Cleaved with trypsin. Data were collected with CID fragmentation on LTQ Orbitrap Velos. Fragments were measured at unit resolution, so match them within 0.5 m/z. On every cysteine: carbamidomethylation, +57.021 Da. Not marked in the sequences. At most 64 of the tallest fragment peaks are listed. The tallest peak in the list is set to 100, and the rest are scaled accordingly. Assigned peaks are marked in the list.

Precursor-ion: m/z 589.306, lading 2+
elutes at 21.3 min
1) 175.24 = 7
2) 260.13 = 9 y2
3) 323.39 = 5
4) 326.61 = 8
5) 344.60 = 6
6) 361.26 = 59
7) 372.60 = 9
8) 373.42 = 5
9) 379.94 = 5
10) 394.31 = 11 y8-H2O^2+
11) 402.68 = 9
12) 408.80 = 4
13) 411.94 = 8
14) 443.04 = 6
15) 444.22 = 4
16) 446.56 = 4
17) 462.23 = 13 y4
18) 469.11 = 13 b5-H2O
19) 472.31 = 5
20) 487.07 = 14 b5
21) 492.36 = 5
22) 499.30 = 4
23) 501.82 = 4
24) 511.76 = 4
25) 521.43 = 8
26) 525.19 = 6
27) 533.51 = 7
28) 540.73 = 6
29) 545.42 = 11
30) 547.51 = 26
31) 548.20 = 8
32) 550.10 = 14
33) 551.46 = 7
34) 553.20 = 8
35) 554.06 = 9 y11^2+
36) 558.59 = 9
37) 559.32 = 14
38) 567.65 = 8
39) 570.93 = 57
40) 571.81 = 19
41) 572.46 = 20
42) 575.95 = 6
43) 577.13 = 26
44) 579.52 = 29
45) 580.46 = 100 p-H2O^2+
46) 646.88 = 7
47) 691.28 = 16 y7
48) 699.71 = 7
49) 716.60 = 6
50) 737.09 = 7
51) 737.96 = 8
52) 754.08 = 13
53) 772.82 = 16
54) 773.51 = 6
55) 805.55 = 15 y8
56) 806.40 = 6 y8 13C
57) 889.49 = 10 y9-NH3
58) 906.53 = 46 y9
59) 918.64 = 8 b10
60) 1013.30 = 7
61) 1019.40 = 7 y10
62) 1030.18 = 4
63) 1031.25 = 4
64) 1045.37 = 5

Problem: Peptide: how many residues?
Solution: It has 12 residues.

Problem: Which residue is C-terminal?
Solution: Lysine, symbol K.

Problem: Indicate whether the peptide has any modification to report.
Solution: No modifications to list.

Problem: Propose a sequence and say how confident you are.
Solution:
- ASITNTGASDLK (prob. 99%)